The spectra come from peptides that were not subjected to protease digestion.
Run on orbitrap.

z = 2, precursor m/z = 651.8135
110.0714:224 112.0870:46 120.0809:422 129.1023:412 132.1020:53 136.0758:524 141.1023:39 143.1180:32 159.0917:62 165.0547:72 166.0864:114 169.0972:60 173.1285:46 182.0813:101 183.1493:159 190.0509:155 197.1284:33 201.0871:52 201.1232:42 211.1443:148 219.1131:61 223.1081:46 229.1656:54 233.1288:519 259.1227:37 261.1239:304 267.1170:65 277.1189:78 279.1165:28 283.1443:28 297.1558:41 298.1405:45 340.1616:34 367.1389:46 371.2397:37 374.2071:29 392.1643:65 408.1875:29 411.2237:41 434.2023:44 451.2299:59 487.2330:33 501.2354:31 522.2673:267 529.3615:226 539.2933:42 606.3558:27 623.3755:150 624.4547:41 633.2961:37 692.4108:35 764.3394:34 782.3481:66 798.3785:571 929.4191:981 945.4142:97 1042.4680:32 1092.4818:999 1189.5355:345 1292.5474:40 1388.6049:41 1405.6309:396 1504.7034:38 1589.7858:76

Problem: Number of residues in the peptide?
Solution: Residue count: 10.

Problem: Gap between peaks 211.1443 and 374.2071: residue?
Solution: Taking the difference yields 163.0628, in agreement with tyrosine (Y), residue mass 163.0633.

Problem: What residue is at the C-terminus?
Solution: F, that is, phenylalanine.

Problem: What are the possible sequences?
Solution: IPYMFEAREF
Posterior probability: 0.99
Competing matches: none

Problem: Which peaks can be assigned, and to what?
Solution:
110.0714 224 unassigned
112.0870 46 imm. R-NH3
120.0809 422 imm. F
129.1023 412 unassigned
132.1020 53 unassigned
136.0758 524 imm. Y
141.1023 39 unassigned
143.1180 32 unassigned
159.0917 62 unassigned
165.0547 72 unassigned
166.0864 114 y1
169.0972 60 unassigned
173.1285 46 unassigned
182.0813 101 unassigned
183.1493 159 a2
190.0509 155 unassigned
197.1284 33 unassigned
201.0871 52 internal EA
201.1232 42 unassigned
211.1443 148 b2
219.1131 61 unassigned
223.1081 46 unassigned
229.1656 54 unassigned
233.1288 519 internal PY-CO
259.1227 37 unassigned
261.1239 304 internal PY
267.1170 65 unassigned
277.1189 78 y2-H2O
279.1165 28 internal MF
283.1443 28 unassigned
297.1558 41 unassigned
298.1405 45 unassigned
340.1616 34 unassigned
367.1389 46 unassigned
371.2397 37 unassigned
374.2071 29 b3
392.1643 65 internal PYM
408.1875 29 unassigned
411.2237 41 unassigned
434.2023 44 y3-NH3
451.2299 59 y3
487.2330 33 b4-H2O
501.2354 31 unassigned
522.2673 267 y4
529.3615 226 unassigned
539.2933 42 unassigned
606.3558 27 unassigned
623.3755 150 unassigned
624.4547 41 unassigned
633.2961 37 y5-H2O
692.4108 35 unassigned
764.3394 34 unassigned
782.3481 66 unassigned
798.3785 571 y6
929.4191 981 y7
945.4142 97 unassigned
1042.4680 32 unassigned
1092.4818 999 y8
1189.5355 345 y9
1292.5474 40 unassigned
1388.6049 41 unassigned
1405.6309 396 unassigned
1504.7034 38 unassigned
1589.7858 76 unassigned

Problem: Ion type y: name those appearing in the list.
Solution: y1, y3, y4, y6, y7, y8 and y9.

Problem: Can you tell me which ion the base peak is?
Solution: mz=1092.4818; ion=y8; description=the last 8 residues (YMFEAREF), charge 1+

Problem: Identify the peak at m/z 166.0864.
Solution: The identity of the m/z 166.0864 peak is y1: the last residue (F), charge 1+.